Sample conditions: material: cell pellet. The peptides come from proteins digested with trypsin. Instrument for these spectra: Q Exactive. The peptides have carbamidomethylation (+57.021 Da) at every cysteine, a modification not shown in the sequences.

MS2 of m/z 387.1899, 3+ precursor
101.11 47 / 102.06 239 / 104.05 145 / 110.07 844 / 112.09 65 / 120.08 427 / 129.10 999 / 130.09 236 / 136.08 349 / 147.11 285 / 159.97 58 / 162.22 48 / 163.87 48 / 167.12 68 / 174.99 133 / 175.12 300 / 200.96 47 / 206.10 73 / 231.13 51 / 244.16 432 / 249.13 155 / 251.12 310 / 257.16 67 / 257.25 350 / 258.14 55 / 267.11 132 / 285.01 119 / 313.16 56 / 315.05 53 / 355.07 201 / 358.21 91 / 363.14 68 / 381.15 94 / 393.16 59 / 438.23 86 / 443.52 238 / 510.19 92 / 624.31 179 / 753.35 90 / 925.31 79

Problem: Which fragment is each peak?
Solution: 147.11 is y1 +K, 244.16 is y2 +P, 358.21 is y3 +N, 624.31 is y5 +HE, 753.35 is y6 +E, 129.10 is y1-H2O, 130.09 is y1-NH3, 101.11 is a1, 363.14 is internal HEN-H2O, 381.15 is internal HEN, 102.06 is E immonium, 104.05 is M immonium, 110.07 is H immonium, 120.08 is F immonium

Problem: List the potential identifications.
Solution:
  KMFEHENPK [almost certain]

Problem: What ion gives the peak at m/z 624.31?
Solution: m/z 624.31 is identified as y5, representing the last 5 residues (HENPK), charge 1+.

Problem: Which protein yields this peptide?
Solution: Glutaredoxin domain-containing protein (HMPREF9195_01642, A0AA87NLZ9, Treponema medium), residues 54 to 62.